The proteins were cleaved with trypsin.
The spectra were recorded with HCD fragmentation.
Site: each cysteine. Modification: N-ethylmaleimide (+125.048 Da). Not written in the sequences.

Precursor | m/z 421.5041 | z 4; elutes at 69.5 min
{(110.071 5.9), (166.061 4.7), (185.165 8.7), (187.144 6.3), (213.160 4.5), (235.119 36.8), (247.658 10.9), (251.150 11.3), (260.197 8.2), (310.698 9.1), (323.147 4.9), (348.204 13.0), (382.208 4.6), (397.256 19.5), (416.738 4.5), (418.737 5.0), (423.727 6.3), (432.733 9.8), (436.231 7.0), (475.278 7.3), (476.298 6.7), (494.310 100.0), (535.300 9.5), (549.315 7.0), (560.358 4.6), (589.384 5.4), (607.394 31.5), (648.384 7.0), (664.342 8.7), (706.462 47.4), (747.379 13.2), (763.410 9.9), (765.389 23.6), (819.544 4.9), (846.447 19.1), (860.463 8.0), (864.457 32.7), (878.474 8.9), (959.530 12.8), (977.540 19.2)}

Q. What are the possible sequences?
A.
- VGQHLIDTIVLPHLK - very strong, 99%

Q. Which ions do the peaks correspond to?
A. 110.071 [H immonium], 185.165 [IV-CO internal], 213.160 [IV internal], 235.119 [PH internal], 247.658 [y4++], 251.150 [HL internal], 260.197 [y2], 323.147 [GQH internal], 348.204 [LPH internal], 382.208 [b7++], 397.256 [y3], 423.727 [b8-H2O++], 432.733 [b8++], 436.231 [GQHL internal], 475.278 [b13+++], 476.298 [y4-H2O], 494.310 [y4], 535.300 [b5], 607.394 [y5], 648.384 [b6], 706.462 [y6], 763.410 [b7], 819.544 [y7], 846.447 [b8-H2O], 864.457 [b8], 959.530 [b9-H2O], 977.540 [b9]

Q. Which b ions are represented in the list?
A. b5, b6, b7, b8, b9 and b13.

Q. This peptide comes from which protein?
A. DNA-directed RNA polymerase subunit beta (Rt10032_c01g0016, A0A511K6M5, Rhodotorula toruloides), residues 365 to 379; the same sequence is also encoded elsewhere (other genes: 2).

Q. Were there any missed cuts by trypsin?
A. None.

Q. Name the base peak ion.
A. At m/z 494.310 the ion is y4, which denotes the last 4 residues (PHLK), charge 1+.